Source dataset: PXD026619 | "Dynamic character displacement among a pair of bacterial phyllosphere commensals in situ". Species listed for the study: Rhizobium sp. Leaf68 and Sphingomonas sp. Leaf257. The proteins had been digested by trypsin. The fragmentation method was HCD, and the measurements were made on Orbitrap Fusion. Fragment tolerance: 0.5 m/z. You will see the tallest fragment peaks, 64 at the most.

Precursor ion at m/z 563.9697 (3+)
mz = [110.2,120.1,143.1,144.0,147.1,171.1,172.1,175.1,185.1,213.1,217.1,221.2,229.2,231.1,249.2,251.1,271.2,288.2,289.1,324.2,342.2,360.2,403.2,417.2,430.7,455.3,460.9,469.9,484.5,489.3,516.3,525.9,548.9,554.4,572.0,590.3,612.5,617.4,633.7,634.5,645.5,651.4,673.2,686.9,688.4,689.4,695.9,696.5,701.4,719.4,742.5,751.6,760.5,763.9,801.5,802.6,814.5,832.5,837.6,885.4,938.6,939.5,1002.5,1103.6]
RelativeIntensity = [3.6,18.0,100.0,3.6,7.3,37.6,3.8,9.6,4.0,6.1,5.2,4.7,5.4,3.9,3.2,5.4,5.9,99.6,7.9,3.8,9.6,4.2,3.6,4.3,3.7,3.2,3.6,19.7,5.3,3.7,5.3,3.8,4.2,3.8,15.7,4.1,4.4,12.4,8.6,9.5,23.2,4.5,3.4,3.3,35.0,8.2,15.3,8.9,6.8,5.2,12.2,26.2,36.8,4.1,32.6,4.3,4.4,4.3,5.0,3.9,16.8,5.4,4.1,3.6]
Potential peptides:
  AVETFGFHLATLDLR (very strong, 99%)
Formula: C78H120N20O22; Calculated monoisotopic mass: 1688.8886 Da; Backbone bonds with an ion: 12 of 14; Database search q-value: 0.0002; From protein: Phosphoenolpyruvate carboxylase (ppc, A0ABX1UNA7); Protein positions: 383-397
Peak annotations: 110.2 Imm-H | 120.1 Imm-F | 143.1 a2 | 171.1 b2 | 175.1 y1 | 271.2 y2-17 | 288.2 y2 | 403.2 y3 | 469.9 y8(2+) | 516.3 y4 | 572.0 y10(2+) | 617.4 y5 | 645.5 y11(2+) | 686.9 y12-18(2+) | 688.4 y6 | 689.4 y6 13C | 695.9 y12(2+) | 751.6 y13-18(2+) | 760.5 y13(2+) | 801.5 y7 | 802.6 y7 13C | 938.6 y8 | 939.5 y8 13C | 1002.5 b9